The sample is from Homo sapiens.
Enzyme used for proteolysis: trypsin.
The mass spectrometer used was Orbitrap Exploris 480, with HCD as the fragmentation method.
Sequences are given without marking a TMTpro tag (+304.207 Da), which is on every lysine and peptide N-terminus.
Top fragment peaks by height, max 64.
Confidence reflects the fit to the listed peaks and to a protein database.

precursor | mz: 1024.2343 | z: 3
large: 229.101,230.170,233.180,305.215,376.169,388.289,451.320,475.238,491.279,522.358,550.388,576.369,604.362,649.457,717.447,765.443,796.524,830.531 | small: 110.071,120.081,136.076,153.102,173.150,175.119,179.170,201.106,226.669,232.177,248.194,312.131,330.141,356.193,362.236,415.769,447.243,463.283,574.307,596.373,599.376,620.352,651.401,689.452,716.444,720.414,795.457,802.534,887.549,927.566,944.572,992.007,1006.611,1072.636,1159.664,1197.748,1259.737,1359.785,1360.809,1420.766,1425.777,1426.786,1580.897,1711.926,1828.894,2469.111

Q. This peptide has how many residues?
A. The peptide has 20 residues.

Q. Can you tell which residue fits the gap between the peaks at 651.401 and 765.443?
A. Spacing 114.042 -> asparagine (N), residue mass 114.043.

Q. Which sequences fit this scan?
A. GEILIGGQSVTMGYYKNEAK
Reliability: confident, 99%

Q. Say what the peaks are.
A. 451.320 y1; 522.358 y2; 651.401 y3; 765.443 y4; 1197.748 y5; 599.376 y5(2+); 1360.809 y6; 1580.897 y8; 1711.926 y9; 362.236 b1; 491.279 b2; 604.362 b3; 717.447 b4; 830.531 b5; 887.549 b6; 944.572 b7; 1072.636 b8; 1159.664 b9; 1359.785 b11; 463.283 a2; 576.369 a3; 689.452 a4; 802.534 a5; 330.141 internal-GGQS; 356.193 internal-IGGQ; 596.373 internal-YK; 136.076 imm(Y); 305.215 whole tag

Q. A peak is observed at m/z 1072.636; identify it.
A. At m/z 1072.636 the ion is b8, which denotes the first 8 residues (GEILIGGQ), charge 1+.